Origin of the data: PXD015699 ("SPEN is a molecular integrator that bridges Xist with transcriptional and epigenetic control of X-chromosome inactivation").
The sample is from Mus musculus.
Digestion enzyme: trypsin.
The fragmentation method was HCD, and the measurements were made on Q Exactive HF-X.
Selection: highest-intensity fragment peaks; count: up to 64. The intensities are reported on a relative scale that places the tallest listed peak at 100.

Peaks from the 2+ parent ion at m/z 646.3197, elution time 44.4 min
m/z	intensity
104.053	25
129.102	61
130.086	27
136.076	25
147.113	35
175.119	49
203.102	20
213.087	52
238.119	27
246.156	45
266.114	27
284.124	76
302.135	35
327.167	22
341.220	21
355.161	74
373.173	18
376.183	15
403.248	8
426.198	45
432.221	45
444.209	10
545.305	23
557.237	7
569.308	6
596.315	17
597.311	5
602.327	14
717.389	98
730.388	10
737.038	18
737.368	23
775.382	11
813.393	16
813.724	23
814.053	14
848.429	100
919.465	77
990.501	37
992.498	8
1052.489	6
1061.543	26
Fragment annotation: 175.119 (y1 +R), 246.156 (y2 +A), 432.221 (y4 +GE), 545.305 (y5 +L), 717.389 (y7 +AT), 848.429 (y8 +M), 919.465 (y9 +A), 990.501 (y10 +A), 1061.543 (y11 +A), 302.135 (b3 +ETA), 373.173 (b4 +A), 444.209 (b5 +A), 213.087 (b2-H2O), 284.124 (b3-H2O), 355.161 (b4-H2O), 426.198 (b5-H2O), 557.237 (b6-H2O), 203.102 (a2), 104.053 (M immonium)
ID: ETAAAMATLGEAR
Certainty: very strong, 99%
PTMs: none | Molecular formula: C52H90N16O20S | Calculated monoisotopic mass: 1290.6238 Da | Precursor mass error: +0.8 ppm | Matched intensity: 66% | Backbone bonds with an ion: 9 of 12 | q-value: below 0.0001 | Protein: Lysine-specific demethylase 5B (Kdm5b, Q80Y84) | Order not fixed by the main ion series: E1-T2, A7-T8, G10-E11